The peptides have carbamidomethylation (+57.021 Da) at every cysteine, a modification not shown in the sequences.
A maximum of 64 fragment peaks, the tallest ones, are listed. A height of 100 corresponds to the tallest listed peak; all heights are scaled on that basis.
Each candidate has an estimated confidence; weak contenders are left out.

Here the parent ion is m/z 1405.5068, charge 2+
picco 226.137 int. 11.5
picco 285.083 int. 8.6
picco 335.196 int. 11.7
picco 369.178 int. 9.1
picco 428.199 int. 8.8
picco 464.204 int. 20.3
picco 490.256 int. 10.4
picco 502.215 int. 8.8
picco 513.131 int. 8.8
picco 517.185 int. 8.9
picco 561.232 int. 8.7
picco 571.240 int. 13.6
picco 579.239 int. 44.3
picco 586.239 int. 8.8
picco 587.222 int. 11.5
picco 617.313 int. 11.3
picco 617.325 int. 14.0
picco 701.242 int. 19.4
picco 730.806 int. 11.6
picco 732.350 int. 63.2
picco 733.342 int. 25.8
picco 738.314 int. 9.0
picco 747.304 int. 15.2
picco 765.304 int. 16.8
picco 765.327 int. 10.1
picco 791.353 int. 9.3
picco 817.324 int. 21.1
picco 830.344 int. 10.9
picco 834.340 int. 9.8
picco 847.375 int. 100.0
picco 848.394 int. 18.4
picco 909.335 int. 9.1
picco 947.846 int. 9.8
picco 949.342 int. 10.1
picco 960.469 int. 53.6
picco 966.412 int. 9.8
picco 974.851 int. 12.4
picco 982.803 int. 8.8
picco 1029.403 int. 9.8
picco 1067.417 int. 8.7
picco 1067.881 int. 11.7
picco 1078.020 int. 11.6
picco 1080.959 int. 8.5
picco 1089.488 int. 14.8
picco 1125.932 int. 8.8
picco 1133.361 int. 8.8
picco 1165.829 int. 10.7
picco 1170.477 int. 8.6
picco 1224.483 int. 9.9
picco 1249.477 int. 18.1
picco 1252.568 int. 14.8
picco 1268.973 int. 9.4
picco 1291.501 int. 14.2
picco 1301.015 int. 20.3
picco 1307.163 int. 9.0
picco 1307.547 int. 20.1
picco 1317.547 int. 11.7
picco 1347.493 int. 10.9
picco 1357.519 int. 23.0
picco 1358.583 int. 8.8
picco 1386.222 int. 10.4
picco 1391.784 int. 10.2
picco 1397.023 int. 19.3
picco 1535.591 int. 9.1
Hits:
* NTFTDWS[Phospho]DNDS[Phospho]DYEIDDQDLNK (confidence 0.85)
Calculated mass: 2808.9953 Da | Error: +1.3 ppm | Cleavages seen: 8 of 21 | Taxon: Homo sapiens | Observed mass: 2808.999 Da | Order not fixed by the main ion series: N1-D5, S7-D12, Q18-K22
Ions assigned: 617.325 = y5, 732.350 = y6 +D, 847.375 = y7 +D, 960.469 = y8 +I, 1089.488 = y9 +E, 1252.568 = y10 +Y, 579.239 = b5, 765.327 = b6 +W, 830.344 = y7-17, 561.232 = b5-18, 747.304 = b6-18, 834.340 = b7-98

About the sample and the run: The sample analysed here came from Homo sapiens. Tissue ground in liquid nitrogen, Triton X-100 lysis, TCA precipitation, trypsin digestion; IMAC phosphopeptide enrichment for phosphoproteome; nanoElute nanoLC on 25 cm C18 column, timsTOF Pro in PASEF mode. Proteins were digested with trypsin.